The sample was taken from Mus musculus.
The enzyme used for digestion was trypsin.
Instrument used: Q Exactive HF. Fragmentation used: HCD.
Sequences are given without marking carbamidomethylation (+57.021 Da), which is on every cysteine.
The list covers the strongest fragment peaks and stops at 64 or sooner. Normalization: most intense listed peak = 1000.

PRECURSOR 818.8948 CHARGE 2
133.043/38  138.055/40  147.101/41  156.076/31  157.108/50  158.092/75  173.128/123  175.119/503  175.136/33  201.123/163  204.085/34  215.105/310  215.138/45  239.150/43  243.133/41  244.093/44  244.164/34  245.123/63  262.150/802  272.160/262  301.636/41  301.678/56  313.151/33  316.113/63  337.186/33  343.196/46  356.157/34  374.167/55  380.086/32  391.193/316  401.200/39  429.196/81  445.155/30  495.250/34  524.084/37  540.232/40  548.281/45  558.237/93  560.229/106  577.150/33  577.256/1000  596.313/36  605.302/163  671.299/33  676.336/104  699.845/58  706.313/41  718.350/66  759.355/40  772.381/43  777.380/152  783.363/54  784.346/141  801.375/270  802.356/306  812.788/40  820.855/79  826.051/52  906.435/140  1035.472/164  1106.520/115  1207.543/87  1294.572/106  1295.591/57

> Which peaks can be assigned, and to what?
175.119 = y_1, 262.150 = y_2, 548.281 = y_5, 605.302 = y_6, 676.336 = y_7, 777.380 = y_8, 906.435 = y_9, 1035.472 = y_10, 1106.520 = y_11, 1207.543 = y_12, 1294.572 = y_13, 201.123 = b_2, 272.160 = b_3, 343.196 = b_4, 157.108 = y_1-H2O, 158.092 = y_1-NH3, 245.123 = y_2-NH3, 173.128 = a_2, 244.164 = a_3, 374.167 = internal-SAQS

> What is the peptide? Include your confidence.
#1 SLAASTAEETAGSAQSR	secure, 99%

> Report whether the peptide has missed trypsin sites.
Missed sites: 0.

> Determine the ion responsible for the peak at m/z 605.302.
m/z 605.302: y_6, the last 6 residues (GSAQSR), charge 1+.

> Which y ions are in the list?
y1, y2, y5, y6, y7, y8, y9, y10, y11, y12 and y13.